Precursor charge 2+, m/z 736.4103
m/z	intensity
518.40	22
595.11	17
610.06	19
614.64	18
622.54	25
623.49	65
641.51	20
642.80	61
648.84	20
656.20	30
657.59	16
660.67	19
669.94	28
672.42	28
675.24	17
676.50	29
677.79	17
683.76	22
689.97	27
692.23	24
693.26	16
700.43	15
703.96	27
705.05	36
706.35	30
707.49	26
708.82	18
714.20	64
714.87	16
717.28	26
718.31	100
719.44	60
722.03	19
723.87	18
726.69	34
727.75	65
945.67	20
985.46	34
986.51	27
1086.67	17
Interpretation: LIGQDGEQIGVKSK - fairly confident
Calculated monoisotopic mass: 1470.8042 Da
Error: +1.2 ppm
Intensity explained: 16%
From protein: Translation initiation factor IF-3 (infC, P65139)
Protein positions: 22-35
Measured neutral mass: 1470.806 Da
Residues the ladder does not order: Q4-D5, G6-I9, G10-K14
Peaks accounted for: 518.40 y_5, 595.11 y_11^2+, 623.49 y_12^2+, 727.75 precursor-H2O^2+, 945.67 y_9

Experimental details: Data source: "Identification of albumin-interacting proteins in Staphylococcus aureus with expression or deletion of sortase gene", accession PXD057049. In terms of species, the sample is from Staphylococcus aureus. Digestion of the proteins employed trypsin. MS2 spectra: CID, acquired on LTQ Orbitrap Elite. Fragments were measured at unit resolution, so match them within 0.5 m/z.